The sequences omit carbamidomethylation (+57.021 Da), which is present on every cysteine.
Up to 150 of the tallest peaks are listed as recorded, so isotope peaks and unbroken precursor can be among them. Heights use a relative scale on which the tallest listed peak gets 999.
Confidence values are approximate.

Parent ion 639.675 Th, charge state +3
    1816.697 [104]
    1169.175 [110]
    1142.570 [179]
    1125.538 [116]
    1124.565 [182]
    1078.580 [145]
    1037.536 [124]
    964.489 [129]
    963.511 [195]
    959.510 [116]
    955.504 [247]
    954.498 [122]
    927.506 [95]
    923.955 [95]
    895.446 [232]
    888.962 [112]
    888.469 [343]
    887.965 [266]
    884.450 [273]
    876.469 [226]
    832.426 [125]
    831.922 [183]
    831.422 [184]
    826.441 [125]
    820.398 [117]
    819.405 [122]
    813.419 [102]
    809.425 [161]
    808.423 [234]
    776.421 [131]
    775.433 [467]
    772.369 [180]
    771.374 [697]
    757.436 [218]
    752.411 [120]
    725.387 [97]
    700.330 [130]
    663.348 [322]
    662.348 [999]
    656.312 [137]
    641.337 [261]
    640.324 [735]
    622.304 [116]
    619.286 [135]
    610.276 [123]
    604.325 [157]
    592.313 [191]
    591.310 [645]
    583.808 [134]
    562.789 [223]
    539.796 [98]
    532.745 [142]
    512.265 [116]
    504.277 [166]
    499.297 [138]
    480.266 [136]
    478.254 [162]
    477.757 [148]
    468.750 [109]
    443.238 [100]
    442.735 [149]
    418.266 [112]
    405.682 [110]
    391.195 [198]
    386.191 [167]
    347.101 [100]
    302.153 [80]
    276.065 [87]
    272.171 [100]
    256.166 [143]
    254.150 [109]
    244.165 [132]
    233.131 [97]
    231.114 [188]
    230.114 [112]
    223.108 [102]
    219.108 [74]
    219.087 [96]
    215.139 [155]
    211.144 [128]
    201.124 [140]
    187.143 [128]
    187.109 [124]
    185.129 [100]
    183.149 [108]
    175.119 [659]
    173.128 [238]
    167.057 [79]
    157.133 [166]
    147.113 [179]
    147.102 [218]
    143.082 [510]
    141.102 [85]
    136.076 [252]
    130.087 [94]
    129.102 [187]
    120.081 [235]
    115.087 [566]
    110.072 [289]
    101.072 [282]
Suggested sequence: AALSRPETQSTLASLTDR
Assignment confidence: secure, 99%
Cleavages seen: 13 of 17 | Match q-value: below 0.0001 | Organism: Chlamydomonas reinhardtii | Observed mass: 1916.003 Da
Marked peaks: 101.072 Q immonium, 115.087 a2, 143.082 b2, 157.133 int AL-CO, 173.128 int LS-CO, 175.119 y1, 185.129 int AL, 187.143 int TL-CO, 201.124 int LS, 215.139 int TL, 230.114 int TQ, 256.166 b3, 391.195 y3, 468.750 b9-H2O^2+, 477.757 b9^2+, 478.254 b9^2+ isotope, 499.297 b5, 504.277 y4, 512.265 b10-H2O^2+, 562.789 b11-H2O^2+, 591.310 y5, 592.313 y16^3+, 662.348 y6, 663.348 y6 isotope, 725.387 b7, 775.433 y7, 808.423 b8-H2O, 809.425 b8-H2O isotope, 826.441 b8, 831.422 y15^2+, 831.922 y15^2+ isotope, 832.426 y15^2+ 2nd isotope, 876.469 y8, 887.965 y16^2+, 888.469 y16^2+ isotope, 954.498 b9, 963.511 y9, 1124.565 b11-H2O, 1125.538 b11-NH3, 1142.570 b11

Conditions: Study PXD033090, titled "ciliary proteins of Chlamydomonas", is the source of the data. The sample under study is from Chlamydomonas reinhardtii. Experimental condition: strain: 21gr (CC-1690, mt+); genotype: wild type; material: cilia. Digestion enzyme: trypsin. Fragmentation: HCD; instrument: Q Exactive HF.